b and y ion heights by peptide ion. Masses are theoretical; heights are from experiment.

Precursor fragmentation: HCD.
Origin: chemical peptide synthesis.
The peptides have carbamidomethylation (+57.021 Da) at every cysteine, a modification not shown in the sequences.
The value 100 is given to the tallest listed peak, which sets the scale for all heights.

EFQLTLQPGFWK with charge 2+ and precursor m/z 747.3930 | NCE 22
634.335 <100.0> (y5)
976.525 <57.0> (y8)
875.477 <39.0> (y7)
762.393 <33.0> (y6)
1089.609 <31.0> (y9)
405.177 <29.0> (b3)
609.338 <20.0> (y10++)
333.192 <17.0> (y2)
518.261 <15.0> (b4)
860.451 <15.0> (b7)
619.309 <14.0> (b5)
732.393 <10.0> (b6)
1217.668 <7.0> (y10)
147.113 <6.0> (y1)
277.118 <5.0> (b2)
1161.594 <4.0> (b10)
480.261 <3.0> (y3)
682.872 <3.0> (y11++)
537.282 <2.0> (y4)
545.308 <2.0> (y9++)
1347.673 <2.0> (b11)

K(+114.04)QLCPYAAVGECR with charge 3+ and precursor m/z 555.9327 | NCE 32
521.214 <100.0> (y4)
691.319 <58.0> (y6)
762.356 <52.0> (y7)
644.318 <50.0> (b4)
620.282 <48.0> (y5)
335.150 <19.0> (y2)
1046.509 <10.0> (b8)
371.189 <9.0> (b5++)
904.435 <9.0> (b6)
175.119 <8.0> (y1)
484.288 <8.0> (b3)
464.192 <7.0> (y3)
488.239 <7.0> (b7++)
322.663 <6.0> (b4++)
452.721 <6.0> (b6++)
975.472 <6.0> (b7)
310.645 <5.0> (y5++)
741.371 <5.0> (b5)
925.420 <5.0> (y8)
1022.472 <4.0> (y9)
511.740 <2.0> (y9++)
523.758 <2.0> (b8++)
242.648 <1.0> (b3++)
381.682 <1.0> (y7++)

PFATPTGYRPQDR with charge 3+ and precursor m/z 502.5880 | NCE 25
631.318 <100.0> (y11++)
704.852 <58.0> (y12++)
545.275 <28.0> (y9++)
595.799 <20.0> (y10++)
245.128 <16.0> (b2)
316.166 <6.0> (b3)
175.119 <4.0> (y1)
417.213 <4.0> (b4)
666.323 <2.0> (b12++)
496.253 <1.0> (b9++)
515.257 <1.0> (y4)

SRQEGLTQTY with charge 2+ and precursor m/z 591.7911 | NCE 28
900.453 <100.0> (b8)
671.347 <77.0> (b6)
283.129 <69.0> (y2)
501.254 <61.0> (b9++)
772.395 <56.0> (b7)
182.081 <39.0> (y1)
1001.501 <27.0> (b9)
450.730 <12.0> (b8++)
386.701 <10.0> (b7++)
558.263 <9.0> (b5)
411.187 <8.0> (y3)
512.235 <6.0> (y4)
244.140 <3.0> (b2)
372.199 <3.0> (b3)
336.177 <2.0> (b6++)
811.383 <1.0> (y7)

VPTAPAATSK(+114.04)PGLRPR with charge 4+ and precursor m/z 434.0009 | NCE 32
563.328 <100.0> (y9++)
512.804 <90.0> (y8++)
682.891 <69.0> (y12++)
598.847 <63.0> (y10++)
348.219 <54.0> (y6++)
634.365 <40.0> (y11++)
469.288 <27.0> (y7++)
455.597 <24.0> (y12+++)
369.213 <23.0> (b4)
537.303 <22.0> (b6)
718.410 <22.0> (y13++)
695.431 <19.0> (y6)
768.934 <17.0> (y14++)
175.119 <10.0> (y1)
375.888 <7.0> (y9+++)
545.309 <7.0> (y15+++)
608.340 <7.0> (b7)
197.128 <6.0> (b2)
272.172 <6.0> (y2)
466.266 <6.0> (b5)
709.388 <6.0> (b8)
342.205 <4.0> (y8+++)
568.309 <4.0> (b11++)
298.176 <3.0> (b3)
520.295 <2.0> (b15+++)
598.378 <2.0> (y5)
937.569 <2.0> (y7)
299.693 <1.0> (y5++)
428.273 <1.0> (y3)

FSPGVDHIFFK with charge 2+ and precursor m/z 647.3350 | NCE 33
530.285 <100.0> (y9++)
1059.562 <15.0> (y9)
147.113 <14.0> (y1)
294.181 <14.0> (y2)
962.509 <13.0> (y8)
235.108 <11.0> (b2)
441.250 <11.0> (y3)
573.801 <9.0> (y10++)
691.393 <9.0> (y5)
806.420 <9.0> (y6)
481.758 <7.0> (y8++)
554.334 <4.0> (y4)
905.488 <4.0> (y7)
453.248 <3.0> (y7++)
853.420 <2.0> (b8)
1000.489 <1.0> (b9)

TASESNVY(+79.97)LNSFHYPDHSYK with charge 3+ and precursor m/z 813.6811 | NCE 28
1025.938 <100.0> (y16++)
1133.976 <91.0> (y18++)
875.867 <64.0> (y13++)
173.092 <40.0> (b2)
982.422 <40.0> (y15++)
925.401 <39.0> (y14++)
746.347 <25.0> (y6)
1090.460 <17.0> (y17++)
909.410 <16.0> (y7)
260.124 <15.0> (b3)
534.267 <15.0> (y4)
754.352 <15.0> (y12++)
697.810 <6.0> (y11++)
1046.469 <4.0> (y8)
1169.494 <4.0> (y19++)
389.167 <3.0> (b4)
397.208 <3.0> (y3)
1193.537 <3.0> (y9)

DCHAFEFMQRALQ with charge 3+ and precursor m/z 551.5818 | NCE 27
697.292 <100.0> (b11++)
615.357 <98.0> (y5)
147.076 <95.0> (y1)
753.834 <68.0> (b12++)
760.272 <58.0> (b6)
907.340 <51.0> (b7)
746.398 <49.0> (y6)
661.774 <30.0> (b10++)
487.299 <25.0> (y4)
484.161 <21.0> (b4)
631.229 <18.0> (b5)
260.160 <17.0> (y2)
454.174 <15.0> (b7++)
893.466 <15.0> (y7)
373.703 <14.0> (y6++)
380.640 <14.0> (b6++)
413.124 <9.0> (b3)
447.237 <7.0> (y7++)
308.182 <4.0> (y5++)
519.694 <4.0> (b8++)
1038.381 <4.0> (b8)
276.065 <2.0> (b2)
331.198 <2.0> (y3)

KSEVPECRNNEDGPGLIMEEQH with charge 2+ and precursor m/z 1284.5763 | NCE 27
1110.525 <100.0> (y10)
1207.042 <60.0> (b21++)
1062.957 <50.0> (y18++)
1458.628 <40.0> (b12)
1220.529 <30.0> (y21++)
444.245 <20.0> (b4)
673.261 <20.0> (y5)
1112.491 <20.0> (y19++)
1143.012 <20.0> (b20++)
413.178 <10.0> (y3)
542.221 <10.0> (y4)